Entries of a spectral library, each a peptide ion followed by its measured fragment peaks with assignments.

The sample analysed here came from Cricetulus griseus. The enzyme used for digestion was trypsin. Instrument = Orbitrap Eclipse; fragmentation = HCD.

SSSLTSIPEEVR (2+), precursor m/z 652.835
136.08 18
147.11 15
173.13 16 internal SL-CO
175.12 14 y1
201.12 14 internal SL
205.06 5
215.14 9 internal LT
226.08 8
226.12 6
228.13 6
239.11 8
244.09 27 b3-H2O
251.10 7
262.10 6 b3
274.18 8 y2
278.15 6
357.18 11 b4-H2O
364.19 8
371.19 6
391.24 12
392.24 16
474.73 7
527.24 6
625.34 7
629.32 100 y5
635.34 14
643.83 8 parent-H2O^2+
742.41 17 y6
747.42 8
812.88 8
819.42 6
829.44 51 y7
868.39 6
876.46 8
877.42 10
930.49 63 y8
948.43 9
1004.51 8
1043.55 11
1130.60 7 y10
Confidence: near certain